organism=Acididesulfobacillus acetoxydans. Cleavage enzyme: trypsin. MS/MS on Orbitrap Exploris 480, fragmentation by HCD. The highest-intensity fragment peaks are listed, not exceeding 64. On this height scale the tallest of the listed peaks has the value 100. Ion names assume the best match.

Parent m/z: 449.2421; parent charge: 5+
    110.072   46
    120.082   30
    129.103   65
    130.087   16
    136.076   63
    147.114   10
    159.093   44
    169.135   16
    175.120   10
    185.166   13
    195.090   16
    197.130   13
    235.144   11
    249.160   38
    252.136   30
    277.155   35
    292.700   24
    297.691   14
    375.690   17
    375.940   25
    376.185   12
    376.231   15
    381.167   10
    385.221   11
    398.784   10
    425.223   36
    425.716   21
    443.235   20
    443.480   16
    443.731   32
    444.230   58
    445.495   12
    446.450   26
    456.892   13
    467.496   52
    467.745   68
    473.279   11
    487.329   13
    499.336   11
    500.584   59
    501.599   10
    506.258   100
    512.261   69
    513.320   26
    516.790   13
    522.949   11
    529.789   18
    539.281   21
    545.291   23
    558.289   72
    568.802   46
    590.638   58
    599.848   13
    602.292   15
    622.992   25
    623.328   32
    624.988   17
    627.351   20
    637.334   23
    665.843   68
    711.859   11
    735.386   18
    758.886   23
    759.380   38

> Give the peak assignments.
y1 +R	175.120
y6	602.292
y8 2+ +QR	443.731
y9 2+ +H	512.261
y10 2+ +L	568.802
y11 2+ +H	637.334
y11 3+	425.223
y12 2+ +G	665.843
y12 3+	444.230
y13 2+ +W	758.886
y13 3+	506.258
y14 3+ +V	539.281
y15 3+ +G	558.289
y16 3+ +P	590.638
b2 +LY	277.155
b4 +VP	473.279
b6 +PG	627.351
a2	249.160
internal VP-CO	169.135
internal GH	195.090
internal VP	197.130
internal PPG	252.136
internal WGH	381.167
imm H	110.072
imm Y	136.076
imm W	159.093

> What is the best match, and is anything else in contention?
  LYVPPGVWGHLHQRPEGGSR, 99%

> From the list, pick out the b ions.
b2, b4 and b6.

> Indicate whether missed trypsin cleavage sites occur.
None were missed.

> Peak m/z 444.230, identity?
The m/z 444.230 peak is y12 3+, meaning the last 12 residues (GHLHQRPEGGSR), charge 3+.